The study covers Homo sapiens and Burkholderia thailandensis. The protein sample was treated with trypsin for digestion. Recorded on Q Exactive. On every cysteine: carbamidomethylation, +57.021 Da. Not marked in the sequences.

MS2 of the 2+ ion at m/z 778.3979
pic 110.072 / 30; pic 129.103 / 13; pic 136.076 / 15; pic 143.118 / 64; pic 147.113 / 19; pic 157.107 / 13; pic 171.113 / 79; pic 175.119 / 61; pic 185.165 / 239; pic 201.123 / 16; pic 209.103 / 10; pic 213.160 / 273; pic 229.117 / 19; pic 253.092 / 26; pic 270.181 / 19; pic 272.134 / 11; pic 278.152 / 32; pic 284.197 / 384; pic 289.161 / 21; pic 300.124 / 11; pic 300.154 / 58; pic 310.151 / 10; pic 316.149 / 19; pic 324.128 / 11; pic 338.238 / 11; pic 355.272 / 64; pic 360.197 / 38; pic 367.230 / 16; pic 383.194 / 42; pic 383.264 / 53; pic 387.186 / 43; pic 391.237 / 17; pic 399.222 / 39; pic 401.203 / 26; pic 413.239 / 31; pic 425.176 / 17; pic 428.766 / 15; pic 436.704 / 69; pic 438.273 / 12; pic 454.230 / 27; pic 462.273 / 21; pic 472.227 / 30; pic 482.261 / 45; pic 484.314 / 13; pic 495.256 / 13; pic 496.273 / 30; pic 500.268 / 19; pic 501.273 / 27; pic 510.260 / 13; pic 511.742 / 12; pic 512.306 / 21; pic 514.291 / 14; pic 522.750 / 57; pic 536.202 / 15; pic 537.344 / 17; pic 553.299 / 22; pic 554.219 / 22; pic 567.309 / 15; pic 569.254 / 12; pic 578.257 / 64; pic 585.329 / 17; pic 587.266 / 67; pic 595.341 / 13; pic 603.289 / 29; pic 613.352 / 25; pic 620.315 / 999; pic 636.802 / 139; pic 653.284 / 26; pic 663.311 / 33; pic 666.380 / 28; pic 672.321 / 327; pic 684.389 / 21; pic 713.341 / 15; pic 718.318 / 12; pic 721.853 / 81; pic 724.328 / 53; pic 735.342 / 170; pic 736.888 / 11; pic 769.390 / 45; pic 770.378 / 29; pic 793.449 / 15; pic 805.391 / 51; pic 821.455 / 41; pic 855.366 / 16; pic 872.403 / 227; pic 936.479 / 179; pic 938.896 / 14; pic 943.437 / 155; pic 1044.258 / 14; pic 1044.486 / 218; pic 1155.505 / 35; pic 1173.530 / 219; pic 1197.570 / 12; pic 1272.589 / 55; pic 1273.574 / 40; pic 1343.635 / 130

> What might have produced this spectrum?
1. IVAVETAHDPYANR (99%)

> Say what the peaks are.
mz,ion
175.119,y1
289.161,y2
360.197,y3
620.315,y5
735.342,y6
872.403,y7
436.704,y7²⁺
943.437,y8
472.227,y8²⁺
1044.486,y9
522.750,y9²⁺
1173.530,y10
587.266,y10²⁺
1272.589,y11
636.802,y11²⁺
1343.635,y12
672.321,y12²⁺
721.853,y13²⁺
213.160,b2
284.197,b3
383.264,b4
512.306,b5
613.352,b6
684.389,b7
821.455,b8
936.479,b9
157.107,y1-H2O
272.134,y2-NH3
603.289,y5-NH3
718.318,y6-NH3
855.366,y7-NH3
1155.505,y10-H2O
578.257,y10-H2O²⁺
663.311,y12-H2O²⁺
713.341,y13-NH3²⁺
595.341,b6-H2O
666.380,b7-H2O
185.165,a2
355.272,a4
484.314,a5
769.390,p-H2O²⁺
143.118,int(VA-CO)
171.113,int(VA)
201.123,int(VE-CO)
209.103,int(AH)
229.117,int(VE)
253.092,int(HD)
270.181,int(VAV)
300.154,int(AVE)
310.151,int(TAH)
324.128,int(AHD)
399.222,int(VAVE)
401.203,int(AVET)
425.176,int(TAHD)
110.072,imm. H
136.076,imm. Y

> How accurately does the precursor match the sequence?
A theoretical m/z of 778.3968 puts the error at +1.4 ppm.

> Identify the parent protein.
Phosphatidylserine decarboxylase proenzyme (psd, Q2SZP7, Burkholderia thailandensis), residues 71 to 84.

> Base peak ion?
Ion y5 is the peak at m/z 620.315: the last 5 residues (PYANR), charge 1+.